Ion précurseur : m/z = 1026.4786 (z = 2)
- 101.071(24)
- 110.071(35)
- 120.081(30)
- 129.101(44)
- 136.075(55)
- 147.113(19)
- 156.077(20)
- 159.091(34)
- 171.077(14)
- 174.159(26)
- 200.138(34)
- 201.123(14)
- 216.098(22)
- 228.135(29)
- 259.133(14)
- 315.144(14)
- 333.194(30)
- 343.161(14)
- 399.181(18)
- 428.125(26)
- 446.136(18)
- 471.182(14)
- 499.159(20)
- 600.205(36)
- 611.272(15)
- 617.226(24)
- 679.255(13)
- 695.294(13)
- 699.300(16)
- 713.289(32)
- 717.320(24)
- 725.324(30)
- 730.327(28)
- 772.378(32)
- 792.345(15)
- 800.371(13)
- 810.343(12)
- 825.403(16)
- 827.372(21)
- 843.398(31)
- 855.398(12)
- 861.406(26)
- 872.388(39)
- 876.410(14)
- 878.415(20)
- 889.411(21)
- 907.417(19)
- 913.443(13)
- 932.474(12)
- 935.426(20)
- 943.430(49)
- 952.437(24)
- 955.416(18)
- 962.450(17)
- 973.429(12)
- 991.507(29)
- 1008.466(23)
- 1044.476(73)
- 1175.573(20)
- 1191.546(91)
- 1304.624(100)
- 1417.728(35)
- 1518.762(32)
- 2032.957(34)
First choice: QSCGSATILFTAFNDYWK
Match confidence: 0.99
Lower-ranked matches: none
Modifications: none | Elemental formula: C94H134N22O28S | Calculated mass: 2050.9459 Da | Error: -1.6 ppm | Matched intensity: 47% | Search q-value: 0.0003 | Precursor neutral mass: 2050.943 Da | Order not shown by the fragments: C3-A6, N14-Y16
Explained peaks: 147.11 = y1, 333.19 = y2, 725.32 = y5, 872.39 = y6, 943.43 = y7, 1044.48 = y8, 1191.55 = y9, 1304.62 = y10, 1417.73 = y11, 1518.76 = y12, 962.45 = y17^2+, 216.10 = b2, 861.41 = b9, 129.10 = y1-H2O, 446.14 = b5-NH3, 843.40 = b9-H2O, 101.07 = a1, 120.08 = imm(F), 136.08 = imm(Y), 159.09 = imm(W)

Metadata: Proteins were digested with trypsin.